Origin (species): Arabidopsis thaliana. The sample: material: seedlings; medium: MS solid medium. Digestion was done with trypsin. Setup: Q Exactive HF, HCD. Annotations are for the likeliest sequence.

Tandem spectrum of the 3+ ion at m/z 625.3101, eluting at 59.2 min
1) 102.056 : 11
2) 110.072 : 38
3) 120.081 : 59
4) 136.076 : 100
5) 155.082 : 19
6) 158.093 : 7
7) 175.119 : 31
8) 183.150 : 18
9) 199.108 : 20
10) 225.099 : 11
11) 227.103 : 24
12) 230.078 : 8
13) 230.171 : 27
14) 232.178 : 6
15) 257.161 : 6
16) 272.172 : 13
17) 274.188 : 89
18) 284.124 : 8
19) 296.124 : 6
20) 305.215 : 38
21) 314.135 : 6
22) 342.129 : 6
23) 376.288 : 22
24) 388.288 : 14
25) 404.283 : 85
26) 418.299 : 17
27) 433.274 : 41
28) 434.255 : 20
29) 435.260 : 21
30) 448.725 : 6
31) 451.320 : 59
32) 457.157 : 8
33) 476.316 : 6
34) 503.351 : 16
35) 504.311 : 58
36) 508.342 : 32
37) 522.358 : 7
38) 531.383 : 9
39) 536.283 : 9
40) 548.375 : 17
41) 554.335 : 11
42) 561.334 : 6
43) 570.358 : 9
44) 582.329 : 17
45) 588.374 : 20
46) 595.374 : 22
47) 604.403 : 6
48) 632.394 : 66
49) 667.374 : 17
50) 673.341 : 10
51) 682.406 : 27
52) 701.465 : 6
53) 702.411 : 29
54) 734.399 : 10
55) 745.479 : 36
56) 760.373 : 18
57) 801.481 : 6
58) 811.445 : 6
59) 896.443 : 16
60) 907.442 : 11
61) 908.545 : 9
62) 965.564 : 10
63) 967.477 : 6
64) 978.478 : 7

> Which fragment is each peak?
imm(H) = 110.072, imm(F) = 120.081, imm(Y) = 136.076, y_1-NH3 = 158.093, y_1 = 175.119, y_2-NH3 = 257.161, y_2 = 274.188, cleaved tag = 305.215, b_1 = 433.274, a_2 = 476.316, b_2 = 504.311, y_4 = 536.283, b_3 = 667.374, y_5 = 673.341, y_6 = 760.373, b_5 = 896.443, y_7 = 907.442, b_6 = 967.477, y_8 = 978.478

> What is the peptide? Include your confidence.
(tmtpro)-QAYNDAFSHFDVR
Probability: 99%
Next best: none
Further peaks fit a co-eluting peptide: (tmtpro)-VVEIYGPESSGK(tmtpro)/3 at m/z 625.02, with y_1 = 451.320, b_2 = 503.351, y_2 = 508.342, y_3 = 595.374, b_3 = 632.394, y_4 = 682.406, b_4 = 745.479, y_5 = 811.445, b_5 = 908.545, b_6 = 965.564